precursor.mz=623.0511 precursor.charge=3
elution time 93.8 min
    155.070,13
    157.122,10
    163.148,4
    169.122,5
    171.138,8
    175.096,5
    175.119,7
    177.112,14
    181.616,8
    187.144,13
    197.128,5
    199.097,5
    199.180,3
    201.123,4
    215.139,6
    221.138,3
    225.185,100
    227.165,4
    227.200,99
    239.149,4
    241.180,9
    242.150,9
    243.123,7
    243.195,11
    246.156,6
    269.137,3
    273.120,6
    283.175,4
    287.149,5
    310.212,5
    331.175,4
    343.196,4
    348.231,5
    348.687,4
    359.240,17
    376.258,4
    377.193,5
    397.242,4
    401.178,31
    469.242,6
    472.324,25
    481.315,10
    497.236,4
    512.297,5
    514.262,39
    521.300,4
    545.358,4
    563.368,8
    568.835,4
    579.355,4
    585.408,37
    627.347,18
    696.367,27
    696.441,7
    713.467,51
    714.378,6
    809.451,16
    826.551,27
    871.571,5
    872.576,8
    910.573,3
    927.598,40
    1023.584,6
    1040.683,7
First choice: (cam)-TNQIISLITLQILLAR 0.70
Fragment matches: y1 175.119, y2 246.156, y3 359.240, y4 472.324, y5 585.408, y6 713.467, y7 826.551, y8 927.598, y9 1040.683, b2 273.120, b3 401.178, b4 514.262, b5 627.347, b6 714.378, y6-NH3 696.441, y8-NH3 910.573, b4-NH3 497.236, b6-H2O 696.367, b7-H2O 809.451, b9-H2O 1023.584, int. IT-CO 187.144, int. IT-H2O 197.128, int. IS 201.123, int. IT 215.139, int. QI 242.150, int. TLQ 343.196

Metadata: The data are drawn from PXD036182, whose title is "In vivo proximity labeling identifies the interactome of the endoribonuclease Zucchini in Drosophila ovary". Taxonomy: Drosophila melanogaster. Recorded for this sample: material: ovary; genotype: transgenic Zucchini-TurboID; treatment: bait: Zucchini-TurboID; extract: streptavidin-enriched biotinylated peptides. Protease for the digest: trypsin. The peptide ions were fragmented by HCD; the mass spectrometer was Orbitrap Eclipse.